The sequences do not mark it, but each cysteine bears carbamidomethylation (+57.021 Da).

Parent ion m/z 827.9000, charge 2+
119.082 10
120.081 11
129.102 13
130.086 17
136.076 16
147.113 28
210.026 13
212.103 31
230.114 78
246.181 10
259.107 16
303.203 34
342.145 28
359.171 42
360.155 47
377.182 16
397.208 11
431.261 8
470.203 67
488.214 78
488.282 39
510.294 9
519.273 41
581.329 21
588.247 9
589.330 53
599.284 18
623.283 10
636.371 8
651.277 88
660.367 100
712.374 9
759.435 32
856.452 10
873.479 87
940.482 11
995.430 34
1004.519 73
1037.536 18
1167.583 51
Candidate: [Gln->pyro-Glu]-QFTQYMNVATGQGVK [0.99]
Mass error: +2.0 ppm; Order taken from the database: Q1-F2
Assigned peaks: 120.081 [imm. F] | 129.102 [y1-H2O] | 130.086 [y1-NH3] | 136.076 [imm. Y] | 147.113 [y1] | 212.103 [int TQ-H2O] | 230.114 [int TQ] | 246.181 [y2] | 259.107 [b2] | 303.203 [y3] | 342.145 [b3-H2O] | 359.171 [int FTQ-H2O] | 360.155 [b3] | 377.182 [int FTQ] | 431.261 [y4] | 470.203 [b4-H2O] | 488.214 [b4] | 488.282 [y5] | 589.330 [y6] | 623.283 [a5] | 651.277 [b5] | 660.367 [y7] | 759.435 [y8] | 856.452 [y9-NH3] | 873.479 [y9] | 995.430 [b8] | 1004.519 [y10] | 1167.583 [y11]

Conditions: Material from Porites lobata was analysed. Experimental condition: material: coral fragment; extract: host S9 post-mitochondrial protein fraction, tryptic digest. The proteins had been digested by trypsin. For these measurements the instrument was Q Exactive and fragmentation was done by HCD.